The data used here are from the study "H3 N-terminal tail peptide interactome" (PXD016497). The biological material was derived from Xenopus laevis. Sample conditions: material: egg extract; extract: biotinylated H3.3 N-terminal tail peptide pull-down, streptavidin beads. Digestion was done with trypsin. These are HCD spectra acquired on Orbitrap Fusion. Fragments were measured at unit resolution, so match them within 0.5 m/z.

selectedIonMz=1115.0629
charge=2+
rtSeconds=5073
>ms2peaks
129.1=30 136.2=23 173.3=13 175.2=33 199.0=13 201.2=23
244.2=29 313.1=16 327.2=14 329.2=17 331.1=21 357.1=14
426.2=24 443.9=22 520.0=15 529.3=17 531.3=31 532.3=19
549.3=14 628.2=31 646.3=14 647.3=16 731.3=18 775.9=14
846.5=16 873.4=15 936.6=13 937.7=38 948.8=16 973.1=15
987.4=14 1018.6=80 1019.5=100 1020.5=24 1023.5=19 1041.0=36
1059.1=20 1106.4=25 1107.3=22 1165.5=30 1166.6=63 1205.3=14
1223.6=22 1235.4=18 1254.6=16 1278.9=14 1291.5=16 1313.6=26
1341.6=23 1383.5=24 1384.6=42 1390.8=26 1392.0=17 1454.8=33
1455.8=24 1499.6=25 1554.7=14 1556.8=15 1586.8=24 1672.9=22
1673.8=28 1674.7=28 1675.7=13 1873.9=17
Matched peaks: 175.2: y1, 531.3: y4, 646.3: y5, 1018.6: y8, 1165.5: y9, 1672.9: y14, 201.2: b2, 357.1: b4, 731.3: b8, 846.5: b9, 1455.8: b14, 426.2: b5-H2O, 329.2: a4, 529.3: a6, 1673.8: y14 iso1
Candidates:
1) LSGVSLSSDAFFPFKDNLER (secure)
Modifications: none
Calculated mass: 2228.1113 Da
Explained intensity: 25%
Bonds covered: 11 of 19
Precursor neutral mass: 2228.111 Da
Order not shown by the fragments: L1-S2, G3-V4, S5-L6, A10-F11, P13-F14, N17-E19